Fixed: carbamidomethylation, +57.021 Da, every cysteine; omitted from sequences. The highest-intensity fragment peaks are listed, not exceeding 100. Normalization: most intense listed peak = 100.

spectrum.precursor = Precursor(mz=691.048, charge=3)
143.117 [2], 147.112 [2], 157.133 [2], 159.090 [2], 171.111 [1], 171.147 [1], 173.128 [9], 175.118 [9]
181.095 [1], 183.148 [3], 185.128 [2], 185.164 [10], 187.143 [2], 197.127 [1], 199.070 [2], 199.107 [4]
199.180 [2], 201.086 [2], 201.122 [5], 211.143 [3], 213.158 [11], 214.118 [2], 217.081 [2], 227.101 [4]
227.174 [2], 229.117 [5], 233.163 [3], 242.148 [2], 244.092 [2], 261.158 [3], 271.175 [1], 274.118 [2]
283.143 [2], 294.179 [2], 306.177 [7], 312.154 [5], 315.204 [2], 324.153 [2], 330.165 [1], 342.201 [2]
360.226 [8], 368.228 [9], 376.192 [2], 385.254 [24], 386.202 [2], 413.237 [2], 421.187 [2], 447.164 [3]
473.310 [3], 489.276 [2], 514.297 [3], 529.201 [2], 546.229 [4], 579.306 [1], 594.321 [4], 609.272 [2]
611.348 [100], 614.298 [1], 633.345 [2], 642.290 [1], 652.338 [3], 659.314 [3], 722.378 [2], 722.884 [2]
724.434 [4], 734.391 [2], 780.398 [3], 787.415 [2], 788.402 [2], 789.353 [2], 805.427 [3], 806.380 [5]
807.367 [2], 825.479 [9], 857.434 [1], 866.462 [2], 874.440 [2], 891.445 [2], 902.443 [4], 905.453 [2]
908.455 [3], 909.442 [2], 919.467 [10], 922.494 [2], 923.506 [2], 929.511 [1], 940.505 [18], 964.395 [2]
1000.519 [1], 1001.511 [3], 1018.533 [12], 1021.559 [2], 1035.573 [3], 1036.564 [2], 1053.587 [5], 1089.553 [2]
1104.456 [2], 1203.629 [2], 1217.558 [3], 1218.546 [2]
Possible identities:
  VLFICTANVIDTIPEPLR | 0.99
Elemental formula: C94H155N23O27S
Explained intensity: 73%
Backbone bonds with an ion: 15 of 17
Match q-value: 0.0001
Protein match: Lon protease homolog, mitochondrial (Lonp1, Q8CGK3)
Species: Mus musculus
Precursor neutral mass: 2070.122 Da
Matched peaks: y1 (175.12), internal IP-CO (183.15), a2 (185.16), internal DT-H2O (199.07), internal PE-CO (199.11), internal ID-CO (201.12), internal IP (211.14), b2 (213.16), internal NV (214.12), internal DT (217.08), internal PE (227.10), internal ID (229.12), internal LF-CO (233.16), internal LF (261.16), y2-NH3 (271.18), y5^2 (306.18), internal IDT-H2O (312.15), internal PEP (324.15), internal IDT (330.17), b3 (360.23), y3-NH3 (368.23), y3 (385.25), internal TANV (386.20), internal FIC (421.19), internal CTAN (447.16), b4 (473.31), y4 (514.30), y5-NH3 (594.32), y5 (611.35), b5 (633.35), y6 (724.43), b6 (734.39), b7-H2O (787.42), b7 (805.43), y7 (825.48), b8-NH3 (902.44), b8 (919.47), y8-H2O (922.49), y8-H2O iso1 (923.51), y8 (940.51), b9-H2O (1000.52), b9-NH3 (1001.51), b9 (1018.53), y9-H2O (1035.57), y9-NH3 (1036.56), y9 (1053.59)

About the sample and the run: Sampled organism(s): Mus musculus. The peptides come from proteins digested with trypsin. Instrument used: Q Exactive Plus. Fragmentation used: HCD.